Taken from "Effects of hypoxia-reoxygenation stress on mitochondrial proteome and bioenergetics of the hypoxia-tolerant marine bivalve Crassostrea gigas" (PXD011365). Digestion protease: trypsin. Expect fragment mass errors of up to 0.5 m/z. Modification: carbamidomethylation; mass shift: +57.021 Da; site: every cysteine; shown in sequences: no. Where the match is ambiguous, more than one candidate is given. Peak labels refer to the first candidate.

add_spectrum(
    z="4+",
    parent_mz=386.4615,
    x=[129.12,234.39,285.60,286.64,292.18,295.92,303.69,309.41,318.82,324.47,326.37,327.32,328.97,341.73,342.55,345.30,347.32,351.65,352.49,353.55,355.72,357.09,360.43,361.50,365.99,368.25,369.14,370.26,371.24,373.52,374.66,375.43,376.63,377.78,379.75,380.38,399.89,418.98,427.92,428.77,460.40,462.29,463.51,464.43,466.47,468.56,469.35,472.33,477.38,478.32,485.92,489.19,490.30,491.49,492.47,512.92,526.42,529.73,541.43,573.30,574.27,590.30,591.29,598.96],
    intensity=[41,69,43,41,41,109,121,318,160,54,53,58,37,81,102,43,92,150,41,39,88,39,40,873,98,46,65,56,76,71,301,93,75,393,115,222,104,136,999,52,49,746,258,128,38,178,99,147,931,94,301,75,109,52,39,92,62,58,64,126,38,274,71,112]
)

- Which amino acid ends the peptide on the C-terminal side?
  Lysine, K.

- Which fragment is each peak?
  347.32 y3, 462.29 y4, 590.30 y5, 295.92 y5++, 345.30 y6++, 427.92 b7++, 477.38 b8++, 361.50 b9+++, 598.96 b10++, 573.30 y5-NH3, 574.27 y5-NH3 13C, 591.29 y5 13C

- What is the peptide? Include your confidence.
  QRKPESQVQDLSK
Assignment confidence: high

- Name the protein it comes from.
  Tumor necrosis factor ligand superfamily member (F1BX62), residues 84 to 96.

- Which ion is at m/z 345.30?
  Peak m/z 345.30 -> y6++: the last 6 residues (VQDLSK), charge 2+.